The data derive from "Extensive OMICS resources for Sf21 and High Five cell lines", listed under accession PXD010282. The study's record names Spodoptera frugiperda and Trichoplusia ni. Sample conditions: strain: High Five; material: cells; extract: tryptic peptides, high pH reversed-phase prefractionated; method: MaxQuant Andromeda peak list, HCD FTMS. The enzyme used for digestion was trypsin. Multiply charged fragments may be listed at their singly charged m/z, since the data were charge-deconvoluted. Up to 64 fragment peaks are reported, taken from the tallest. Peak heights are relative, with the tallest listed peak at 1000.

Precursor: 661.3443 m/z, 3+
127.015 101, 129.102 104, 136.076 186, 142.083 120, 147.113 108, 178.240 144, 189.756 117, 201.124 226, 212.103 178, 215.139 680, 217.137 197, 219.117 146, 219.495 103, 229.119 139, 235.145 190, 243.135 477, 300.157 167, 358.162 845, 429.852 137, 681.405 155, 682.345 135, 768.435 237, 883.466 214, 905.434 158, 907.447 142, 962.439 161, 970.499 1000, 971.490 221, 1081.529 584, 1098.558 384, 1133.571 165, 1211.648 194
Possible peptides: {"LEDLAASAIQSN(+0.98)SAVNIHK": "98%"}
Mass error: -0.3 ppm | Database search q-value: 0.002 | Observed mass: 1981.011 Da
Assigned peaks: 129.10 [y1-H2O+]; 147.11 [y1+]; 201.12 [DL-CO internal]; 215.14 [a2+]; 229.12 [DL internal]; 243.14 [b2+]; 300.16 [DLA internal]; 358.16 [b3+]; 681.41 [y6+]; 682.35 [b7-H2O+]; 768.44 [y7+]; 883.47 [y8+]; 970.50 [y9+]; 1081.53 [y10-NH3+]; 1098.56 [y10+]; 1211.65 [y11+]